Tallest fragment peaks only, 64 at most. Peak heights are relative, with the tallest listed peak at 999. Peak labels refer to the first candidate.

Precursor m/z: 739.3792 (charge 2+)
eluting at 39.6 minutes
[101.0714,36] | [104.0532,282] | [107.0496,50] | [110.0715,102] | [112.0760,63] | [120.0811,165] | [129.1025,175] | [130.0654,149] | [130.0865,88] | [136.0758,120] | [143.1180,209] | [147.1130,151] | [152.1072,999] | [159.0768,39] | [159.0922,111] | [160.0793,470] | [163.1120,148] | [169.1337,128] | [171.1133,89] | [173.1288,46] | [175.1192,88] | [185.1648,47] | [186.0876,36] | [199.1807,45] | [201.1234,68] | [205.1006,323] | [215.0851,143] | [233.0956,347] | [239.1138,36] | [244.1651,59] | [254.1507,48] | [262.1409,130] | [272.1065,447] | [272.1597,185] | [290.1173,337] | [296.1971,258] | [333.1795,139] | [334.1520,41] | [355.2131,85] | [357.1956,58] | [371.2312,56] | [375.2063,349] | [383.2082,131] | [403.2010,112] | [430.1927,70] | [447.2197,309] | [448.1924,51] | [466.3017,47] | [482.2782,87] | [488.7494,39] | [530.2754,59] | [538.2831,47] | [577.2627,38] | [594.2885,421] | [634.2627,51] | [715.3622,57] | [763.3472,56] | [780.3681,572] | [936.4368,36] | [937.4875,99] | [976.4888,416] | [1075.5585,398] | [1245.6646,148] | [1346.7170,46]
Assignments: 147.1130 (y1 +K), 262.1409 (y2 +D), 333.1795 (y3 +A), 447.2197 (y4 +N), 594.2885 (y5 +F), 780.3681 (y6 +W), 976.4888 (y7 +K[+68.0262]), 488.7494 (y7^2), 1075.5585 (y8 +V), 538.2831 (y8^2), 1245.6646 (y10 +GI), 1346.7170 (y11 +T), 233.0956 (b2 +MT), 290.1173 (b3 +G), 403.2010 (b4 +I), 129.1025 (y1-H2O), 130.0865 (y1-NH3), 430.1927 (y4-NH3), 577.2627 (y5-NH3), 763.3472 (y6-NH3), 215.0851 (b2-H2O), 272.1065 (b3-H2O), 205.1006 (a2), 375.2063 (a4), 143.1180 (int GI-CO), 159.0768 (int TG), 171.1133 (int GI), 186.0876 (int NA), 254.1507 (int TGI-H2O), 272.1597 (int TGI), 296.1971 (int VK[+68.0262]), 355.2131 (int K[+68.0262]W-CO), 371.2312 (int TGIV), 383.2082 (int K[+68.0262]W), 466.3017 (int GIVK[+68.0262]), 482.2782 (int VK[+68.0262]W), 530.2754 (int K[+68.0262]WF), 104.0532 (Imm-M), 120.0811 (Imm-F), 159.0922 (Imm-W)
Top hit: MTGIVK[+68.0262]WFNADK (65%); alternatively MTGLVK[+68.0262]WFNADK (30%)
Measured neutral mass: 1476.744 Da

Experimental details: Sampled organism(s): Escherichia coli. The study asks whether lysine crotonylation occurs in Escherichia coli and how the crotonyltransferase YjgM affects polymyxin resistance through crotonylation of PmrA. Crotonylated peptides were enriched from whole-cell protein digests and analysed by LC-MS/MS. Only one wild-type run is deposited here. The sample: material: whole-cell protein; genotype: wild type; extract: crotonyl-lysine peptide enrichment. Digestion: trypsin. Instrument: Q Exactive, HCD.